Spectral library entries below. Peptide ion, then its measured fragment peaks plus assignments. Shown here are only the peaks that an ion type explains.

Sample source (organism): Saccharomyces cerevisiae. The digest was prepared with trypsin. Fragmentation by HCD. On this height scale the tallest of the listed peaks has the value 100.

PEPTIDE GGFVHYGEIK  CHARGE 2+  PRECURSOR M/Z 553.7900
(84.046 9) = immonium E-H2O
(84.082 31) = immonium K-NH3
(86.098 69) = immonium L/I
(102.056 7) = immonium E
(110.073 30) = immonium H
(120.083 100) = immonium F
(129.104 56) = y1-H2O
(130.088 41) = y1-NH3
(136.078 26) = immonium Y
(147.115 67) = y1
(237.139 8) = VH internal
(242.191 7) = y2-H2O
(260.202 50) = y2
(262.123 48) = b3
(301.135 9) = HY internal
(350.141 10) = YGE internal
(373.702 39) = y6(2+)
(423.238 17) = y7(2+)
(446.269 27) = y4
(470.260 17) = a5
(487.203 22) = HYGE internal
(496.775 11) = y8(2+)
(498.255 26) = b5
(525.284 9) = y9(2+)
(609.336 46) = y5
(661.322 16) = b6
(718.344 8) = b7
(746.397 68) = y6
(819.393 8) = a8
(845.469 21) = y7
(847.388 47) = b8
(960.474 13) = b9
Conf.: 99%

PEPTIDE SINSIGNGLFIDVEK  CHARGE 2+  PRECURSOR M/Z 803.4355
(120.082 30) = immonium F
(129.103 13) = y1-H2O
(147.114 12) = y1
(173.130 70) = a2
(184.074 10) = NS-H2O internal
(201.126 39) = b2
(202.084 18) = NS internal
(258.147 8) = y2-H2O
(276.158 8) = y2
(297.159 12) = b3-H2O
(315.170 25) = b3
(375.228 12) = y3
(384.192 42) = b4-H2O
(402.203 21) = b4
(490.256 24) = y4
(497.278 10) = b5-H2O
(603.341 16) = y5
(750.411 22) = y6
(920.517 19) = y8
(1034.555 30) = y9
(1091.584 100) = y10
(1204.667 16) = y11
(1291.702 16) = y12
(1405.748 9) = y13
Conf.: 99%

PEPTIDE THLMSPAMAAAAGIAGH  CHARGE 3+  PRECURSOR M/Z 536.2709
(104.054 47) = immonium M
(156.078 49) = y1
(213.101 47) = y2
(284.138 51) = y3
(435.209 36) = b8(2+)
(454.246 53) = y5
(470.728 44) = b9(2+)
(525.283 46) = y6
(596.321 39) = y7
(667.358 27) = y8
(738.368 100) = b7
(869.409 36) = b8
Conf.: 99%

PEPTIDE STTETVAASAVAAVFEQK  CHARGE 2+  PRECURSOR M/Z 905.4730
(231.099 13) = TE internal
(258.147 10) = y2-NH3
(272.127 20) = b3-H2O
(275.174 14) = y2
(314.138 20) = TTE-H2O internal
(332.149 14) = TTE internal
(386.208 15) = y3-H2O
(401.171 15) = b4-H2O
(404.218 15) = y3
(502.220 33) = b5-H2O
(520.231 14) = b5
(551.288 57) = y4
(601.289 28) = b6-H2O
(650.357 25) = y5
(672.327 15) = b7-H2O
(721.395 31) = y6
(743.364 11) = b8-H2O
(792.434 42) = y7
(891.502 31) = y8
(962.539 32) = y9
(1049.574 67) = y10
(1120.611 63) = y11
(1191.648 100) = y12
(1290.718 22) = y13
(1391.766 15) = y14
Conf.: 99%